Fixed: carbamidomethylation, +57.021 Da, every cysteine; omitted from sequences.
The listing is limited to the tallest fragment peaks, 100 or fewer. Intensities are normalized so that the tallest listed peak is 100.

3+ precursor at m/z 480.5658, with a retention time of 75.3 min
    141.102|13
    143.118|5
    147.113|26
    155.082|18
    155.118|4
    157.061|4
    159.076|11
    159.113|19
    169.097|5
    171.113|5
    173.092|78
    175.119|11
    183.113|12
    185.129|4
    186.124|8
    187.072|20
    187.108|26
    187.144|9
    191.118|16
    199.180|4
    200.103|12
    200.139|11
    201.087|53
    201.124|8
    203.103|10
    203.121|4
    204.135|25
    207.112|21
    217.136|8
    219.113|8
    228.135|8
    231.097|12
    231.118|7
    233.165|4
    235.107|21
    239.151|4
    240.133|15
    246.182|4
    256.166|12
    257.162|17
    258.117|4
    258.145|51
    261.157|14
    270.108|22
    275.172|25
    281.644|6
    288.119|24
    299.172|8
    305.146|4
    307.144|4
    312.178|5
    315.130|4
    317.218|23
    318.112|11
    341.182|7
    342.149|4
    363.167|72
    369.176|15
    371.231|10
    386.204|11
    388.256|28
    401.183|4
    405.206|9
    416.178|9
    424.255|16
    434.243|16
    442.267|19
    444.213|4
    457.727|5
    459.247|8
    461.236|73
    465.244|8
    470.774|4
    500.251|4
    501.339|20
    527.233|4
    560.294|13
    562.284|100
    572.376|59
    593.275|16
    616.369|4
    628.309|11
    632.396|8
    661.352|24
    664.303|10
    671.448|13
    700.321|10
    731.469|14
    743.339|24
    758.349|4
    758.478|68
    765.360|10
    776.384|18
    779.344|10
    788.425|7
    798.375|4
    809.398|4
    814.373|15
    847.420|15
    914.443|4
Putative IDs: {"YAQVMADVTGEQK": 0.99}
PTMs: none
Formula: C61H98N16O22S
Theoretical neutral mass: 1438.6762 Da
Intensity explained: 35%
Bonds covered: 9 of 12
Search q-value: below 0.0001
Precursor neutral mass: 1438.676 Da
Explained peaks:
147.113	y1
275.172	y2
461.236	y4
231.118	y4(2+)
562.284	y5
281.644	y5(2+)
661.352	y6
776.384	y7
847.420	y8
235.107	b2
363.167	b3
593.275	b5
664.303	b6
779.344	b7
257.162	y2-H2O
258.145	y2-NH3
386.204	y3-H2O
444.213	y4-NH3
207.112	a2
299.172	int AQV
315.130	int GEQ
318.112	int MAD
416.178	int TGEQ
Likely also present: AESVALALGK, charge 2, m/z 479.78; its peaks: b2 201.087, y2 204.135, b3 288.119, y3 317.218, y4 388.256, y5 501.339, y6 572.376, y7 671.448, y8 758.478

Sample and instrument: Recorded for this sample: organism: Bdellovibrio bacteriovorus; material: cells; extract: whole cell extract; method: Q Exactive, HCD, 120 min gradient. The peptides come from proteins digested with trypsin. Fragmentation by HCD.